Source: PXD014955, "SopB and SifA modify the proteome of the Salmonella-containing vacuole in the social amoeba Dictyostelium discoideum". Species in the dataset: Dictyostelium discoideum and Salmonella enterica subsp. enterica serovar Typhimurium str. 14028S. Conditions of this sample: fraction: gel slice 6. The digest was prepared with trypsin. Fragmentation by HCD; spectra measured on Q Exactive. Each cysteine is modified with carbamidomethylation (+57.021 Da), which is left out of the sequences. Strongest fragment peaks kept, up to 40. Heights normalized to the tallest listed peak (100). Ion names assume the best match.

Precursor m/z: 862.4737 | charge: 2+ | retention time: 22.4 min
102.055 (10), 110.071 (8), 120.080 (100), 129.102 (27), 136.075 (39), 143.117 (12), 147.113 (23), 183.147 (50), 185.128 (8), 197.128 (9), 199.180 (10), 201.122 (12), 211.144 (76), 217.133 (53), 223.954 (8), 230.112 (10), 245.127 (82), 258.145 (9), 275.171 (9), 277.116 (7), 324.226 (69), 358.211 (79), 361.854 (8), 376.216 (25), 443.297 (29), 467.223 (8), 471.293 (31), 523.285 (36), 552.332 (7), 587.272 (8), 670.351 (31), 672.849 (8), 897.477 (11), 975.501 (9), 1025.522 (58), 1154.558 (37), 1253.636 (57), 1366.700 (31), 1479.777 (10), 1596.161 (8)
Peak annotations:
- 147.113: y(1) +K
- 275.171: y(2) +Q
- 376.216: y(3) +T
- 523.285: y(4) +F
- 670.351: y(5) +F
- 897.477: y(7) +NL
- 1025.522: y(9) +GA
- 1253.636: y(11) +VE
- 245.127: b(2) +FP
- 358.211: b(3) +I
- 471.293: b(4) +I
- 129.102: y(1)-H2O
- 258.145: y(2)-NH3
- 217.133: a(2)
- 443.297: a(4)
- 183.147: PI-CO internal
- 211.144: PI internal
- 230.112: TQ internal
- 324.226: PII internal
- 552.332: PIIVE internal
- 102.055: imm(E)
- 120.080: imm(F)
Match: FPIIVEGANLFFTQK
Reliability: almost certain
PTMs: none
Monoisotopic mass: 1722.9345 Da
Precursor mass error: -1.0 ppm
Bonds covered: 10 of 14
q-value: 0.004
Protein: Glutamate dehydrogenase 2 (glud2, Q54VI3)
Protein's organism: Dictyostelium discoideum
Precursor neutral mass: 1722.933 Da
Order not shown by the fragments: F1-P2, V5-E6, G7-A8, N9-L10